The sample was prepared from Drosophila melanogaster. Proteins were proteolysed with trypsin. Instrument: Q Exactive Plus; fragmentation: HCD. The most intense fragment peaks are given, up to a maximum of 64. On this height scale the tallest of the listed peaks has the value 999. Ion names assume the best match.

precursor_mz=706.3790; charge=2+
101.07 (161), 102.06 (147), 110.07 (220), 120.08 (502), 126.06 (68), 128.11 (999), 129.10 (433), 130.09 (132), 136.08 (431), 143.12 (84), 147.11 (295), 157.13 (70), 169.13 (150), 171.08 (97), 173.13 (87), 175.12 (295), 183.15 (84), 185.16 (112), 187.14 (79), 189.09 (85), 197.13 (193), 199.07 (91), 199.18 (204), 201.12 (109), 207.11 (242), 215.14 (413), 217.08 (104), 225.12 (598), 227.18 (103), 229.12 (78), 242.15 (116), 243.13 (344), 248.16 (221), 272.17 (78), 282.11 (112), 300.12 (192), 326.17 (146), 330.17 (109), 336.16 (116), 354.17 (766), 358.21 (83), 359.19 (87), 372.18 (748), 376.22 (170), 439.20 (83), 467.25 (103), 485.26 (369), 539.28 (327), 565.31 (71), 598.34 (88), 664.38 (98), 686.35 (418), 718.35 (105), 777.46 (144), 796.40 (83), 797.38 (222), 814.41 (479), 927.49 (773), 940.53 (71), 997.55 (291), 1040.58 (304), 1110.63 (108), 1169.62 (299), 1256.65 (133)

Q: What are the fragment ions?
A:
Imm-Q	101.07
Imm-E	102.06
Imm-F	120.08
a1	128.11
y1-H2O	129.10
y1-NH3	130.09
Imm-Y	136.08
y1	147.11
int SE-CO	189.09
int SE-H2O	199.07
int IL-CO	199.18
a2	215.14
int SE	217.08
b2-H2O	225.12
int IL	227.18
int LQ	242.15
b2	243.13
y2	248.16
int SEI	330.17
b3-H2O	354.17
y3-H2O	358.21
y3-NH3	359.19
b3	372.18
y3	376.22
int QFY	439.20
b4-H2O	467.25
b4	485.26
y4	539.28
b5	598.34
y5	686.35
y6-H2O	796.40
y6-NH3	797.38
y6	814.41
y7	927.49
y8	1040.58
y9	1169.62
y10	1256.65

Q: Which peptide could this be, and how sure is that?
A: {"(ac)-LSEILQFYQTK": "90%"}